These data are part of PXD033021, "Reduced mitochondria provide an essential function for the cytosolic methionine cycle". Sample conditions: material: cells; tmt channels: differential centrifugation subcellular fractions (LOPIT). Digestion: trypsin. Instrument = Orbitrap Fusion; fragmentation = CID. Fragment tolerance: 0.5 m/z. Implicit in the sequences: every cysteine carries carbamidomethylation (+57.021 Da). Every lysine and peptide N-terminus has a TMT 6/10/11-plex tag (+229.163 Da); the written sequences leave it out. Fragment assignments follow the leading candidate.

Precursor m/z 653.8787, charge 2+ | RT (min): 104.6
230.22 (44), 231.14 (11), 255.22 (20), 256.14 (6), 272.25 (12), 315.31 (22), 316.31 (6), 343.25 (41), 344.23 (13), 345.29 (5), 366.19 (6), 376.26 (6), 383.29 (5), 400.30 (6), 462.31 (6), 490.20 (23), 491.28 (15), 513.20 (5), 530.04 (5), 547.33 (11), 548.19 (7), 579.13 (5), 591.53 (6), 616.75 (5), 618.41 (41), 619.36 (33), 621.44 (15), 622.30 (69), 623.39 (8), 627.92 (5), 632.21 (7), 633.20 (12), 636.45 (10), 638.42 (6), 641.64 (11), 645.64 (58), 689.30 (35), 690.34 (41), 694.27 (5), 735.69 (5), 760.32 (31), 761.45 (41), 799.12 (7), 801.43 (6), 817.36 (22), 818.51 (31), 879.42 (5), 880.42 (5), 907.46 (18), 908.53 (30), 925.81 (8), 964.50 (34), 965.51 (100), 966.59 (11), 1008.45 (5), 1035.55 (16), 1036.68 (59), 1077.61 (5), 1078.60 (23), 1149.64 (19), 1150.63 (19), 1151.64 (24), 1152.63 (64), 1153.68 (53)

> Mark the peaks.
y2	272.25
y3	400.30
y4	547.33
y6	689.30
y7	817.36
y8	964.50
b1	343.25
b2	490.20
b5	760.32
b6	907.46
b7	1035.55
y2-NH3	255.22
a1	315.31
a2	462.31
a6	879.42
y5 or b3	618.41
precursor-NH3^2	645.64

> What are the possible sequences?
LFQAAFQPR
Posterior probability: 99%
Other contenders: n/a

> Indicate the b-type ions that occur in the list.
b1, b2, b5, b6 and b7.

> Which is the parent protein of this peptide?
Phosphorylated CTD-interacting factor 1 (PAPYR_10961, A0ABQ8U7Q3), residues 301 to 309.

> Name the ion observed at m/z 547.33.
Identity of m/z 547.33: y4 - the last 4 residues (FQPR), charge 1+.